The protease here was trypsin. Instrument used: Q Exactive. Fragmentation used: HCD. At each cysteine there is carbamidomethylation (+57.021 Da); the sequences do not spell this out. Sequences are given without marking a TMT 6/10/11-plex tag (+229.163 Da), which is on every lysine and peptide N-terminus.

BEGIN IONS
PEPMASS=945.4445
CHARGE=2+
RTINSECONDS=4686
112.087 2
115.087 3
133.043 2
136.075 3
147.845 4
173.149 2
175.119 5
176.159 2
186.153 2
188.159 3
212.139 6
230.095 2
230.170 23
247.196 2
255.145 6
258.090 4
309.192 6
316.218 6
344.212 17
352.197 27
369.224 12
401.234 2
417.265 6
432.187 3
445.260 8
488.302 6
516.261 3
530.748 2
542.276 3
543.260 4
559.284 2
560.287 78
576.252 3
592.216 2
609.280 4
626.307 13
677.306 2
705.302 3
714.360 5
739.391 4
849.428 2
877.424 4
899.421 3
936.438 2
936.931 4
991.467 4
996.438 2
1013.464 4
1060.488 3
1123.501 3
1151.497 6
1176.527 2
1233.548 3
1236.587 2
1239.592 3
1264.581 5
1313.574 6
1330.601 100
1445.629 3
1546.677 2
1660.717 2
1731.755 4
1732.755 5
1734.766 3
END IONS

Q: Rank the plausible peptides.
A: NTDPGYNCLPCPPR
Confidence: firm, 99%

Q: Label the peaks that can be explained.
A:
* 112.087 = imm(R-NH3)
* 133.043 = imm(C(cam))
* 136.075 = imm(Y)
* 175.119 = y1
* 230.095 = internal PC-CO
* 230.170 = cleaved tag
* 255.145 = y2-NH3
* 258.090 = internal PC
* 316.218 = a1
* 344.212 = b1
* 352.197 = y3-NH3
* 369.224 = y3
* 417.265 = a2
* 432.187 = internal PGYN
* 445.260 = b2
* 542.276 = b3-H2O
* 543.260 = b3-NH3
* 560.287 = b3
* 592.216 = internal PGYNC
* 609.280 = y5-NH3
* 626.307 = y5
* 705.302 = internal PGYNCL
* 714.360 = b5
* 739.391 = y6
* 849.428 = a6
* 877.424 = b6
* 899.421 = y7
* 936.438 = p-H2O^2
* 936.931 = p-NH3^2
* 991.467 = b7
* 996.438 = y8-NH3
* 1013.464 = y8
* 1123.501 = a8
* 1151.497 = b8
* 1176.527 = y9
* 1233.548 = y10
* 1236.587 = a9
* 1264.581 = b9
* 1313.574 = y11-NH3
* 1330.601 = y11
* 1445.629 = y12
* 1546.677 = y13

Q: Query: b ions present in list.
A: b1, b2, b3, b5, b6, b7, b8 and b9.